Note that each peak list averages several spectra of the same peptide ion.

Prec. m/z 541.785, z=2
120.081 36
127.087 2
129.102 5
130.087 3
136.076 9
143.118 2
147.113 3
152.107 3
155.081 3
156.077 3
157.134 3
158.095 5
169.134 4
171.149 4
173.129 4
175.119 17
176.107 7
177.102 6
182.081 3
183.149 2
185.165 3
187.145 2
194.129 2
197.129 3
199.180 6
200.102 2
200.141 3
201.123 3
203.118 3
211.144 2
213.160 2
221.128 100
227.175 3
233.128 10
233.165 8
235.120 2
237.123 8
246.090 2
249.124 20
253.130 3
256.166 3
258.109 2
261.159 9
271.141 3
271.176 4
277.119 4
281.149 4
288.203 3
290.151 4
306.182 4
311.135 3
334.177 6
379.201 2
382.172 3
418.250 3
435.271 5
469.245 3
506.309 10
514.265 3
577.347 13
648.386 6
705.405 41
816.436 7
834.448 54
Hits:
#1 TFEGAAAFLR (0.99)
Modifications: none
Monoisotopic mass: 1081.5556 Da
Intensity explained: 69%
Fragment ions:
mz,ion
175.119,y1
288.203,y2
435.271,y3
506.309,y4
577.347,y5
648.386,y6
705.405,y7
834.448,y8
249.124,b2
158.095,y1-NH3
271.176,y2-NH3
816.436,y8-H2O
221.128,a2
200.102,internal GAA
233.165,internal FL-CO
258.109,internal EGA
261.159,internal FL
271.141,internal GAAA
277.119,internal FE
290.151,internal AAF
120.081,imm F

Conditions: The sample was prepared from Escherichia coli. Fragmented by HCD.